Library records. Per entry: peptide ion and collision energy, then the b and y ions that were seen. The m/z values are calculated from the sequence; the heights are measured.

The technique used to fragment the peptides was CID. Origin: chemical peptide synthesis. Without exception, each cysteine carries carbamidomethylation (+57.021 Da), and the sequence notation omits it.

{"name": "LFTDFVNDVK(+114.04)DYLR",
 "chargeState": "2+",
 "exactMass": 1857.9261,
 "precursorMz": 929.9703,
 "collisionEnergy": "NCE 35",
 "moz": [288.2030, 362.2074, 451.2664, 477.2344, 566.2933, 568.7884, 618.3226, 624.3028, 691.8568, 723.3712, 749.3702, 799.8941, 808.4312, 837.4141, 873.4283, 907.4996, 952.4411, 1022.5266, 1051.5095, 1136.5695, 1235.6378, 1293.6473, 1382.7063, 1408.6743, 1497.7333, 1571.7377, 1598.7809, 1684.8217],
 "int": [30, 40, 210, 70, 350, 20, 30, 80, 110, 120, 80, 360, 549, 40, 200, 290, 60, 310, 80, 999, 420, 100, 160, 70, 70, 20, 60, 60],
 "label": ["y2", "b3", "y3", "b4", "y4", "y8^2+", "y9^2+", "b5", "y10^2+", "b6", "y11^2+", "y12^2+", "y5", "b7", "y13^2+", "y6", "b8", "y7", "b9", "y8", "y9", "b10", "y10", "b11", "y11", "b12", "y12", "b13"]}

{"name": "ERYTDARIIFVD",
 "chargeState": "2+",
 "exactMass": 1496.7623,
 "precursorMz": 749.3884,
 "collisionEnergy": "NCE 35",
 "moz": [286.1510, 446.7172, 503.2592, 550.2620, 559.8013, 633.3355, 665.2889, 682.8697, 684.8671, 762.4509, 833.4880, 892.4272, 948.5149, 1049.5626, 1212.6259],
 "int": [20, 40, 20, 20, 60, 220, 779, 460, 519, 10, 999, 10, 20, 30, 80],
 "label": ["b2", "b7^2+", "b8^2+", "b4", "b9^2+", "b10^2+", "b5", "b11^2+", "y11^2+", "y6", "y7", "b7", "y8", "y9", "y10"]}

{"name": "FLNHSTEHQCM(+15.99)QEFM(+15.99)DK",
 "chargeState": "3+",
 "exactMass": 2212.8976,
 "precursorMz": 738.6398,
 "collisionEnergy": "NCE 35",
 "moz": [261.1598, 262.1397, 375.2027, 409.1751, 483.7250, 512.2616, 547.7543, 556.2436, 560.7090, 599.2936, 624.7383, 627.7697, 685.2861, 693.2678, 700.3413, 701.2874, 765.3167, 808.3129, 813.3447, 829.3839, 851.8289, 903.3721, 920.3584, 960.3801, 966.4428, 977.3798, 1034.4033, 1094.5013, 1120.4108, 1248.4694],
 "int": [125, 125, 125, 125, 437, 187, 624, 437, 62, 125, 500, 125, 312, 562, 187, 187, 187, 312, 187, 562, 999, 250, 812, 250, 624, 812, 375, 62, 375, 62],
 "label": ["b2", "y2", "b3", "y3", "b8^2+", "b4", "b9^2+", "y4", "y8^2+", "b5", "y9^2+", "b10^2+", "y5", "y10^2+", "b6", "b11^2+", "b12^2+", "y12^2+", "y6", "b7", "y13^2+", "b14^2+", "y14^2+", "y7", "b8", "y15^2+", "b16^2+", "b9", "y8", "y9"]}

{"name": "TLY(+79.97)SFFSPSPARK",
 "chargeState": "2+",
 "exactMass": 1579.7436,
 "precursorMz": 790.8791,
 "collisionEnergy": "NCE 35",
 "moz": [303.2139, 458.1687, 471.3038, 518.7823, 545.2007, 558.3358, 562.2984, 655.3886, 683.8132, 692.2691, 717.8263, 740.3552, 742.4206, 839.3375, 889.4890, 926.3696, 1023.4223, 1036.5575, 1110.4543, 1123.5895, 1366.6191, 1434.6454],
 "int": [20, 150, 190, 20, 80, 60, 20, 779, 340, 60, 30, 50, 999, 80, 360, 80, 10, 170, 30, 280, 120, 90],
 "label": ["y2", "b3", "y4", "y9^2+", "b4", "y5", "y10^2+", "y6", "y11^2+", "b5", "b12^2+", "y12^2+", "y7", "b6", "y8", "b7", "b8", "y9", "b9", "y10", "y11", "b12"]}

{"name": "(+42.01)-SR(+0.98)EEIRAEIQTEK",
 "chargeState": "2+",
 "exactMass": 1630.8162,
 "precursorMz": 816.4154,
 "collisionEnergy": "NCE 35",
 "moz": [276.1554, 287.1350, 374.1978, 377.2031, 407.7063, 416.1776, 443.2249, 487.7669, 505.2617, 507.7462, 544.3090, 545.2202, 564.2882, 608.8303, 618.3457, 628.3175, 658.3043, 673.3515, 678.8413, 743.3626, 747.3883, 751.8941, 885.4424, 974.5266, 1014.4850, 1087.6106, 1127.5691, 1216.6532, 1255.6277, 1345.6958, 1356.6754, 1485.7180],
 "int": [90, 30, 20, 549, 20, 40, 80, 230, 280, 40, 220, 80, 60, 320, 799, 20, 240, 629, 150, 190, 160, 270, 180, 290, 999, 280, 859, 170, 749, 190, 370, 609],
 "label": ["y2", "b2", "y6^2+", "y3", "b6^2+", "b3", "b7^2+", "y8^2+", "y4", "b8^2+", "y9^2+", "b4", "b9^2+", "y10^2+", "y5", "b10^2+", "b5", "y11^2+", "b11^2+", "b12^2+", "y6", "y12^2+", "b7", "y8", "b8", "y9", "b9", "y10", "b10", "y11", "b11", "b12"]}

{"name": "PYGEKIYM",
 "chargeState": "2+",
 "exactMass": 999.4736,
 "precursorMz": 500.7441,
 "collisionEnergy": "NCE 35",
 "moz": [150.0583, 261.1234, 277.6540, 313.1216, 318.1448, 344.6869, 370.6860, 426.2057, 447.1874, 452.2177, 554.3007, 575.2824, 683.3433, 688.3665, 740.3647, 851.4298, 903.4280],
 "int": [40, 260, 50, 330, 30, 10, 30, 310, 100, 40, 50, 120, 40, 280, 999, 210, 290],
 "label": ["y1", "b2", "y4^2+", "y2", "b3", "b6^2+", "y6^2+", "y3", "b4", "y7^2+", "y4", "b5", "y5", "b6", "y6", "b7", "y7"]}